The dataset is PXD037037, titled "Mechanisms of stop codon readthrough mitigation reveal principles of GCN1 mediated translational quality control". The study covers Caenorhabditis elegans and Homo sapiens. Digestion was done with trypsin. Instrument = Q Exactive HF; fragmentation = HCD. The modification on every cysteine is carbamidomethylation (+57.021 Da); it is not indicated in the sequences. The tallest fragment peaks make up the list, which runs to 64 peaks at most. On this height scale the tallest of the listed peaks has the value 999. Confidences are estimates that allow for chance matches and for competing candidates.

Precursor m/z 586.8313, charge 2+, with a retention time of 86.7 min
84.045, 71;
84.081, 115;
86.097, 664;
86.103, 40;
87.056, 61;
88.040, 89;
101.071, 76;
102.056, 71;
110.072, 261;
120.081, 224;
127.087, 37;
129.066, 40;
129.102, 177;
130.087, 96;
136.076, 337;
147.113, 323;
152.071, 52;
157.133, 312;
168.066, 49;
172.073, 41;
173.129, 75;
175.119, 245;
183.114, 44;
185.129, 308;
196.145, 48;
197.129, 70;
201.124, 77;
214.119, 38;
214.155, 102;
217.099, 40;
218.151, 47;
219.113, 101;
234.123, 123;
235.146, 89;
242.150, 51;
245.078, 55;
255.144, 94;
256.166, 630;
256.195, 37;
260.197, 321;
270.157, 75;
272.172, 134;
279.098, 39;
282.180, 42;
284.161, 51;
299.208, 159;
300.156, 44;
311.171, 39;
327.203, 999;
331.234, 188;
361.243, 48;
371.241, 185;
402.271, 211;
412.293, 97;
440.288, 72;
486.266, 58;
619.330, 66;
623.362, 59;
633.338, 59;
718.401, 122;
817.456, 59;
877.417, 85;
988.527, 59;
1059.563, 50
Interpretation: LAGNVVEETLK
Estimated confidence: 99%
PTMs: none
Molecular formula: C51H89N13O18
Monoisotopic mass: 1171.6449 Da
Precursor mass error: +2.7 ppm
Intensity explained: 35%
Bond coverage: 9 of 10
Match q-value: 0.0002
Protein: Chorein N-terminal domain-containing protein (C44H4.4, G5EE16)
Protein's organism: Caenorhabditis elegans
Neutral mass: 1171.648 Da
Stretches of unproven order: none
Fragment matches:
- y1, 147.113
- y2, 260.197
- y3, 361.243
- y5, 619.330
- y6, 718.401
- y7, 817.456
- y9, 988.527
- y10, 1059.563
- b2, 185.129
- b3, 242.150
- y1-H2O, 129.102
- y1-NH3, 130.087
- a2, 157.133
- a3, 214.155
- imm. E-H2O, 84.045
- imm. K-NH3, 84.081
- imm. L/I, 86.097
- imm. N, 87.056
- imm. E, 102.056